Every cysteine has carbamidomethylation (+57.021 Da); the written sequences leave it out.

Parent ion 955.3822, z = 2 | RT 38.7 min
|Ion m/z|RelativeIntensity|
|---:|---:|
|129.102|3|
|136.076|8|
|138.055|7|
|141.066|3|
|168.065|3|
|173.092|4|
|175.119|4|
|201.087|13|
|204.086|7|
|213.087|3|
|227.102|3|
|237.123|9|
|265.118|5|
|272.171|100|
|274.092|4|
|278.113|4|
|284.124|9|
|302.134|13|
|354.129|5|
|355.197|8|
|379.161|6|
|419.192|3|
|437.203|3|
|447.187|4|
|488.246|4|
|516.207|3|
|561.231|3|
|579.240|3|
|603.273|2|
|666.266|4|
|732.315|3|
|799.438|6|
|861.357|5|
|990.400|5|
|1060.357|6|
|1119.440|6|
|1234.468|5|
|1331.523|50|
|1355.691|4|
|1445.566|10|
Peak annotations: y1 +R = 175.119; y2 +P = 272.171; y4 +TD = 488.246; y5 +D = 603.273; y6 +E = 732.315; y7 +E = 861.357; y8 +E = 990.400; y9 +E = 1119.440; y10 +D = 1234.468; y11 +P = 1331.523; y11++ = 666.266; y12 +N = 1445.566; b2 +AE = 201.087; b3 +T = 302.134; b5 +YN = 579.240; b3-H2O = 284.124; b4-H2O = 447.187; b5-H2O = 561.231; a2 = 173.092; int(PD) = 213.087; int(TY-CO) = 237.123; int(TY) = 265.118; int(YN) = 278.113; int(TYN) = 379.161; Imm-Y = 136.076
Shortlist: {"AETYNPDEEEEDTDPR": 0.99}
Modifications: none
Calculated monoisotopic mass: 1908.7497 Da
Precursor mass error: +0.1 ppm
Backbone bonds with an ion: 13 of 15
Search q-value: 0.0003
From protein: cAMP-dependent protein kinase type II-alpha regulatory subunit (PRKAR2A, P00515)
Taxon: Bos taurus
Precursor neutral mass: 1908.750 Da
Cleavage: one end was not made by the enzyme

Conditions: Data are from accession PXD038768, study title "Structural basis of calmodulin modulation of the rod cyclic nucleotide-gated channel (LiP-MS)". The analysed material came from Bos taurus. Sample details: material: rod outer segment membranes. The digest was prepared with trypsin. Fragment spectra were generated by HCD and measured on Orbitrap Exploris 480.